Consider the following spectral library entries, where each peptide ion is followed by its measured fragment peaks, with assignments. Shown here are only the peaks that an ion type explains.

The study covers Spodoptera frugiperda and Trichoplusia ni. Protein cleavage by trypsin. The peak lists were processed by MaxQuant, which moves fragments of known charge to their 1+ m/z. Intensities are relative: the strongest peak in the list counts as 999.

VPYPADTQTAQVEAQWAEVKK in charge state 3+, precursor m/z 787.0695
<peaks>
[955.453,999] "b9-H2O",
[197.129,802] "b2",
[136.076,792] "immonium Y",
[129.103,766] "y1-H2O",
[1088.574,691] "y9",
[959.533,623] "y8",
[233.129,616] "internal PY-CO",
[169.134,580] "a2",
[760.438,478] "y6",
[1026.488,448] "b10-H2O",
[1187.644,445] "y10",
[275.208,408] "y2",
[261.124,405] "internal PY",
[2000.010,404] "y18",
[147.113,361] "y1",
[872.414,349] "b8",
[574.358,346] "y5",
[200.103,332] "internal AQ",
[284.124,319] "internal PAD",
[1044.502,305] "b10",
[1172.559,299] "b11",
[374.276,284] "y3",
[973.464,282] "b9",
[159.092,275] "immonium W"
</peaks>
Posterior probability: 98%